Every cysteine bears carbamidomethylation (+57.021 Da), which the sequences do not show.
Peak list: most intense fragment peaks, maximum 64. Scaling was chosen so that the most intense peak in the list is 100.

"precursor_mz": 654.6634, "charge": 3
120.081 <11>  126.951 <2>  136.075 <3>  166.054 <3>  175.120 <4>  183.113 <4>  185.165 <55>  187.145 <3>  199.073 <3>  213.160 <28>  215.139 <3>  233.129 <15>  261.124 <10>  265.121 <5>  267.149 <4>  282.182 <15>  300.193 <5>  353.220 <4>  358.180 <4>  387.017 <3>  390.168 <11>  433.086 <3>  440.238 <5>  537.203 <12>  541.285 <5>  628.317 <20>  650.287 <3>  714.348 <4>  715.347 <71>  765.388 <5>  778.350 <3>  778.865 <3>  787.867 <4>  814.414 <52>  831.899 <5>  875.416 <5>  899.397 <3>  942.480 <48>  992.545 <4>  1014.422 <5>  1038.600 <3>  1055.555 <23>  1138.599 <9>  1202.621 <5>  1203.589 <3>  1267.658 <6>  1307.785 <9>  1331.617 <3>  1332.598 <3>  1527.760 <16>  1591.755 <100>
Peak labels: 175.120 y1, 440.238 y4, 541.285 y5, 628.317 y6, 715.347 y7, 358.180 y7^2+, 814.414 y8, 942.480 y9, 1055.555 y10, 1591.755 y14, 831.899 y15^2+, 875.416 y16^2+, 213.160 b2, 300.193 b3, 1138.599 y11-64, 1527.760 y14-64, 787.867 y14-17^2+, 282.182 b3-18, 353.220 b4-18, 185.165 a2, 233.129 int(PY-28), 261.124 int(PY), 390.168 int(PYE), 537.203 int(PYEM[+15.9949]), 650.287 int(PYEM[+15.9949]L), 778.350 int(PYEM[+15.9949]LQ), 136.075 Y immonium
Leading candidate: VLSAPYEM[+15.9949]LQVSSTGHAR, 99%
Modifications: oxidation on M8
Chemical formula: C84H136N24O28S
Calculated mass: 1960.9677 Da
Mass error: +0.4 ppm
Bonds covered: 11 of 17
Organism: Trichoplusia ni
Measured neutral mass: 1960.968 Da
Residues the ladder does not order: V1-L2, P5-M8, G15-A17

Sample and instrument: Organisms in this study: Spodoptera frugiperda and Trichoplusia ni. Sample details: strain: High Five; material: cells; extract: tryptic peptides, high pH reversed-phase prefractionated; method: MaxQuant Andromeda peak list, HCD FTMS. Proteins were subjected to digestion with trypsin. Note that fragments of known charge are reported as if singly charged.